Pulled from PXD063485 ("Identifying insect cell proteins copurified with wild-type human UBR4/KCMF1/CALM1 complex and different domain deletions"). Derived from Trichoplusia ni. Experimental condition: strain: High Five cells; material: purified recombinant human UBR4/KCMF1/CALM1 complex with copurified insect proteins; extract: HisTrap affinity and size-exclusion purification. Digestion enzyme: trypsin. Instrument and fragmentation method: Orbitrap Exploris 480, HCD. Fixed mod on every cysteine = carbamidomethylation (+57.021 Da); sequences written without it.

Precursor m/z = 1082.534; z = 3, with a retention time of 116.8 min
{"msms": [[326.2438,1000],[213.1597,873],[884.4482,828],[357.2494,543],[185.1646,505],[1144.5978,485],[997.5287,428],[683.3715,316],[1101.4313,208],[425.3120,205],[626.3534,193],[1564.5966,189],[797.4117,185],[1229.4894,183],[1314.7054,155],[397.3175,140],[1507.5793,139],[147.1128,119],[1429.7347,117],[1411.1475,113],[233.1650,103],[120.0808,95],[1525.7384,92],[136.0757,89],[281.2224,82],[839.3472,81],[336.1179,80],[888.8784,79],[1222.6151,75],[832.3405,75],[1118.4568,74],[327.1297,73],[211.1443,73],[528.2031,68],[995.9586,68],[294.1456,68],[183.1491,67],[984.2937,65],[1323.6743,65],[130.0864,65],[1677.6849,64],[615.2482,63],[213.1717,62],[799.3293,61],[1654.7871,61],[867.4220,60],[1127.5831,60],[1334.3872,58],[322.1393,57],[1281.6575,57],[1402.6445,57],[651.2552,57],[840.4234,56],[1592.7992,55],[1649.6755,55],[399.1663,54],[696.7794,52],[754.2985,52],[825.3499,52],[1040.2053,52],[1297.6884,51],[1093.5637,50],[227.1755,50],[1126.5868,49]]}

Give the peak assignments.
120.0808  imm F
130.0864  y1-NH3
136.0757  imm Y
147.1128  y1
183.1491  int. PI-CO
185.1646  a2
211.1443  int. PI
213.1597  b2
227.1755  int. IL
326.2438  b3
327.1297  int. GPGD
336.1179  int. YDG
357.2494  y3
397.3175  a4
399.1663  int. PWD
425.3120  b4
626.3534  y6
651.2552  int. PWDHD
683.3715  y7
797.4117  y8
867.4220  y9-NH3
884.4482  y9
997.5287  y10
1126.5868  y11-H2O
1127.5831  y11-NH3
1144.5978  y11
1222.6151  b10
1297.6884  y13-NH3
1314.7054  y13
1323.6743  b11
1411.1475  y25++
1429.7347  y14
1525.7384  b13
1592.7992  y15

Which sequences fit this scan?
* VILVPWDHDFTSDQYDGLFISNGPGDPIK - 99%

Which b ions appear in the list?
b2, b3, b4, b10, b11 and b13.

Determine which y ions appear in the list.
y1, y3, y6, y7, y8, y9, y10, y11, y13, y14, y15 and y25.

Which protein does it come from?
Beta-galactosidase (LOC113504558, A0A7E5WQU6), residues 896 to 924.